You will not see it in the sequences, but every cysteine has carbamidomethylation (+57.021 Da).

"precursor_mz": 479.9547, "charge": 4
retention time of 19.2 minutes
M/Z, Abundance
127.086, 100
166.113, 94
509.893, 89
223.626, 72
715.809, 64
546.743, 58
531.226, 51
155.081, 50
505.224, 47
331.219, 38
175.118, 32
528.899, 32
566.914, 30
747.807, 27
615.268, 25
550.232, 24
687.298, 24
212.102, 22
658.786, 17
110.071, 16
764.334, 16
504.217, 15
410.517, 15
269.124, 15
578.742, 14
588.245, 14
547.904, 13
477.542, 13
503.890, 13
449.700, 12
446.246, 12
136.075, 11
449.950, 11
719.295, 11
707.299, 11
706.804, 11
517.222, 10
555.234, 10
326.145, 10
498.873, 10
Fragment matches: [(175.118, "y1 +R"), (331.219, "y2 +R"), (166.113, "y2^2+"), (446.246, "y3 +D"), (223.626, "y3^2+"), (505.224, "y9^2+"), (578.742, "y10^2+ +M[Oxidation]"), (719.295, "y13^2+ +GSH"), (747.807, "y14^2+ +G"), (498.873, "y14^3+"), (531.226, "y15^3+ +P"), (550.232, "y16^3+ +G"), (588.245, "y18^3+ +GG"), (155.081, "b2 +GP"), (212.102, "b3 +G"), (269.124, "b4 +G"), (326.145, "b5 +G"), (764.334, "y6-17"), (546.743, "y10-64^2+"), (687.298, "y13-64^2+"), (715.809, "y14-64^2+"), (127.086, "a2"), (110.071, "imm. H"), (136.075, "imm. Y")]
Candidate: GPGGGPGGSHM[Oxidation]GGNYGDDRR
Confidence: 99%
Alternatives: none
PTMs: oxidation on M11 | Elemental formula: C75H113N29O29S | Mass error: -4.3 ppm | Bond coverage: 11 of 19 | Protein match: RNA-binding protein FUS (FUS, P35637) | Taxon: Homo sapiens | Neutral mass: 1915.790 Da | Residues the ladder does not order: G1-P2, G8-H10, G12-D17

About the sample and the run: Sample organism: Homo sapiens. The spectra were recorded with HCD fragmentation.